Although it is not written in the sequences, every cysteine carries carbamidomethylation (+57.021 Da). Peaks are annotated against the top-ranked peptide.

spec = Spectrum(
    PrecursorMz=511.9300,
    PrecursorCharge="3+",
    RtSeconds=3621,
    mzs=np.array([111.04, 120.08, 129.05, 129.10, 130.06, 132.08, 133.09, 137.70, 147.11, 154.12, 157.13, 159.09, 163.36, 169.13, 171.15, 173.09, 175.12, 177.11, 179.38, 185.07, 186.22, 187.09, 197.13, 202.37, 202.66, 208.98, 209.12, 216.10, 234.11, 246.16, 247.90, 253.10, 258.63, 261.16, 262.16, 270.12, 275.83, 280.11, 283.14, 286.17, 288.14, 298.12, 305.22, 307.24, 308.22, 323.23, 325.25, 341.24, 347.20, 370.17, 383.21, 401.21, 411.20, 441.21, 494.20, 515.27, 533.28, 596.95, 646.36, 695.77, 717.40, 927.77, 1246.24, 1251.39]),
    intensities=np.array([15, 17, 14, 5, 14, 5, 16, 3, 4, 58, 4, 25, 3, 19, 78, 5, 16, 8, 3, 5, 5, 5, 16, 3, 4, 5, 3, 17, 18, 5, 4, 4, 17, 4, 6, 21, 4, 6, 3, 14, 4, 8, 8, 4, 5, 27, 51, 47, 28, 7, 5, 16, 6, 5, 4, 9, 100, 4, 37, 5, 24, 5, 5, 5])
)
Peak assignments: y4 = 533.28, y5 = 646.36, y3 = 347.20, Imm-W = 159.09, y6 = 717.40, y4-NH3++ = 258.63, y1 = 175.12, internal TAI = 286.17, y4-H2O = 515.27, b2-H2O = 298.12, b3-H2O = 411.20, y2 = 246.16, a2 = 288.14
Leading candidate: EWISQ[Deamidated]ATAIWTAR, probability 75%; else EWISQATAIWTAR selected as M+1, probability 25%
Species: Homo sapiens
Precursor neutral mass: 1532.768 Da

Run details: Organism(s): Homo sapiens. Protein cleavage by trypsin. Fragmentation by HCD.